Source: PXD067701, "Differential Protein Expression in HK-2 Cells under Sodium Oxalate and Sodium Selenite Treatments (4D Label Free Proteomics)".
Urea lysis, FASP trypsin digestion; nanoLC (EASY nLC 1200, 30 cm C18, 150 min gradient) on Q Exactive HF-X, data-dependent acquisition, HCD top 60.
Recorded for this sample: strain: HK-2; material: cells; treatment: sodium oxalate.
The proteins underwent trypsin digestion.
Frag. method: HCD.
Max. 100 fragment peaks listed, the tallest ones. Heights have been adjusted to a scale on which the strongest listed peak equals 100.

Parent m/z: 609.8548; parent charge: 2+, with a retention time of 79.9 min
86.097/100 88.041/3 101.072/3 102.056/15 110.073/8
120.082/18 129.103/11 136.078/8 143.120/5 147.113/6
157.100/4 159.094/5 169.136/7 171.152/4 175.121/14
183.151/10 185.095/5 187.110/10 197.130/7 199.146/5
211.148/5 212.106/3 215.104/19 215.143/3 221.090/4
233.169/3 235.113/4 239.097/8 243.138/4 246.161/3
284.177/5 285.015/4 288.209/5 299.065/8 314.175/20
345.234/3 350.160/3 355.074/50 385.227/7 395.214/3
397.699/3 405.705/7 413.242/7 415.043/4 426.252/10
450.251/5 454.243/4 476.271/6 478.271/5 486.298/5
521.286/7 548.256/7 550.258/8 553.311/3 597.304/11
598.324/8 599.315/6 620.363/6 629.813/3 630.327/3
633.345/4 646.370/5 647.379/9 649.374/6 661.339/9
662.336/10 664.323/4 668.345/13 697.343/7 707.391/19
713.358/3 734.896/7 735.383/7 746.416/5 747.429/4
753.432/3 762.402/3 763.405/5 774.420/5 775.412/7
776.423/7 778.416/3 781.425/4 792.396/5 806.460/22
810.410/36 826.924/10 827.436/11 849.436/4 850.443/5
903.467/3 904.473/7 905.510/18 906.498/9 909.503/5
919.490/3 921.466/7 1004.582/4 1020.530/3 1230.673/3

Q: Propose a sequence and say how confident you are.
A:
#1 DVVVVSVAGAFR (99%)

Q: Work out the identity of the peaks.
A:
| m/z | ion |
|---|---|
| 88.04 | a1 |
| 120.08 | immonium F |
| 175.12 | y1 |
| 187.11 | a2 |
| 215.10 | b2 |
| 314.18 | b3 |
| 395.21 | y8-NH3 2+ |
| 413.24 | b4 |
| 450.25 | y4 |
| 521.29 | y5 |
| 620.36 | y6 |
| 707.39 | y7 |
| 806.46 | y8 |
| 905.51 | y9 |
| 1004.58 | y10 |

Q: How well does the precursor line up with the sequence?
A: The theoretical value, m/z 609.8457, yields a relative error of +14.9 ppm.

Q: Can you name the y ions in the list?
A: y1, y4, y5, y6, y7, y8, y9 and y10.

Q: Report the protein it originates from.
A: Atlastin-3 (ATL3, Q6DD88), residues 59 to 70.

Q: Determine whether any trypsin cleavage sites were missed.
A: Missed sites: 0.